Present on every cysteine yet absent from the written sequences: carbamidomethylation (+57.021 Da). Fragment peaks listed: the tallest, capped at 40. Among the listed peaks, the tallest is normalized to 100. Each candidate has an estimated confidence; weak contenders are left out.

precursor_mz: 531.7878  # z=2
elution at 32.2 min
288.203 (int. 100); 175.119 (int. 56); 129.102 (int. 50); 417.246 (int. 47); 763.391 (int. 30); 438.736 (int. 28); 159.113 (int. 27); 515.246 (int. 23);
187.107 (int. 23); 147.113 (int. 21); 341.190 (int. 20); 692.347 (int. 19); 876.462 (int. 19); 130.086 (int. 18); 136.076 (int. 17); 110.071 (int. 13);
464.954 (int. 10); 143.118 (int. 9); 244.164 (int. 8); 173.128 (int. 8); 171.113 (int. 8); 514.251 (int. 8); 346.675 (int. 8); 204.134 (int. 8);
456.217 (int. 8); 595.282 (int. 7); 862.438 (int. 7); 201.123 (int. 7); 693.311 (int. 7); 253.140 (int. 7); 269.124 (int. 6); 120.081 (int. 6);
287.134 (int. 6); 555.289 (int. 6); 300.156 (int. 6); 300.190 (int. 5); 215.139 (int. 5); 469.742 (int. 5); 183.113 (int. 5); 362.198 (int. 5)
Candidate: SIVAHVDHGK
Probability correct: 99%
Mods: none
Error: -0.7 ppm
Backbone bonds with an ion: 8 of 9
Source protein: Translation factor GUF1, mitochondrial (GUF1, Q8N442)
Protein positions: 72-81
Order not fixed by the main ion series: S1-I2
Labelled peaks: 147.113 (y1+) | 204.134 (y2+) | 341.190 (y3+) | 456.217 (y4+) | 555.289 (y5+) | 692.347 (y6+) | 346.675 (y6++) | 763.391 (y7+) | 862.438 (y8+) | 201.123 (b2+) | 300.190 (b3+) | 129.102 (y1-H2O+) | 130.086 (y1-NH3+) | 187.107 (y2-NH3+) | 183.113 (b2-H2O+) | 173.128 (a2+) | 110.071 (imm. H)

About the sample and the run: The sample is from Homo sapiens. The fragments were produced by HCD.